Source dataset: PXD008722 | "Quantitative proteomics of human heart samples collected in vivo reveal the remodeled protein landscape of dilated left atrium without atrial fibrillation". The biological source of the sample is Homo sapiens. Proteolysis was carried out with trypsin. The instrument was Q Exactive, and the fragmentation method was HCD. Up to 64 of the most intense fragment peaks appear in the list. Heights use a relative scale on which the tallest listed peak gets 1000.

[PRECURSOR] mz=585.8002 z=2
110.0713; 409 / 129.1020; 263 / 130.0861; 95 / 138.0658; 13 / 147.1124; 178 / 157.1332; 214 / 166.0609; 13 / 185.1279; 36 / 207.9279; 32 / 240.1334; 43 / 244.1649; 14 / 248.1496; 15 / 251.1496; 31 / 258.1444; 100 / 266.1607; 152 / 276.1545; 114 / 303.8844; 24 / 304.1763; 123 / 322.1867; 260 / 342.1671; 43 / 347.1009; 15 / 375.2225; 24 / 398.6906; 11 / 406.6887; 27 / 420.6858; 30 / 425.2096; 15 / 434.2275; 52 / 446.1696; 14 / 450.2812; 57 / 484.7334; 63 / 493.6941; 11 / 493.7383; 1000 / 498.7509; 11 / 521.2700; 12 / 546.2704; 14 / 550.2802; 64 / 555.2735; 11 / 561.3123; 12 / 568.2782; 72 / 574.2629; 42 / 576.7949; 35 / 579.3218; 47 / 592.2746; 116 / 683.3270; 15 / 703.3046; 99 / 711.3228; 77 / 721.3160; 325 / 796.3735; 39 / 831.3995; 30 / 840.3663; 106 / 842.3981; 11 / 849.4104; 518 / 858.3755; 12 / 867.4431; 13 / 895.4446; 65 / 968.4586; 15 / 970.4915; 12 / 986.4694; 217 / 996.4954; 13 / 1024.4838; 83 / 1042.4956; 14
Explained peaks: [(147.1124, "y1 +K"), (276.1545, "y2 +E"), (375.2225, "y3 +V"), (592.2746, "y5 +GC[Carbamidomethyl]"), (721.3160, "y6 +E"), (849.4104, "y7 +K"), (425.2096, "y7²⁺"), (986.4694, "y8 +H"), (493.7383, "y8²⁺"), (550.2802, "y9²⁺ +I"), (185.1279, "b2 +AI"), (322.1867, "b3 +H"), (450.2812, "b4 +K"), (579.3218, "b5 +E"), (796.3735, "b7 +GC[Carbamidomethyl]"), (398.6906, "b7²⁺"), (895.4446, "b8 +V"), (1024.4838, "b9 +E"), (129.1020, "y1-H2O"), (130.0861, "y1-NH3"), (258.1444, "y2-H2O"), (574.2629, "y5-H2O"), (703.3046, "y6-H2O"), (831.3995, "y7-H2O"), (968.4586, "y8-H2O"), (484.7334, "y8-H2O²⁺"), (304.1763, "b3-H2O"), (561.3123, "b5-H2O"), (157.1332, "a2"), (867.4431, "a8"), (996.4954, "a9"), (576.7949, "parent-H2O²⁺"), (251.1496, "internal IH"), (266.1607, "internal HK"), (347.1009, "internal EGC[Carbamidomethyl]"), (446.1696, "internal EGC[Carbamidomethyl]V"), (110.0713, "imm. H")]
Plausible peptides:
1. AIHKEGC[Carbamidomethyl]VEK | very high, 99%
Mods: carbamidomethylation on C7
Chemical formula: C49H83N15O16S
Precursor mass error: -0.4 ppm
Share of listed intensity explained: 88%
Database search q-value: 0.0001
From protein: CD63 antigen (CD63, P08962)
Observed mass: 1169.586 Da
Order not shown by the fragments: G6-C7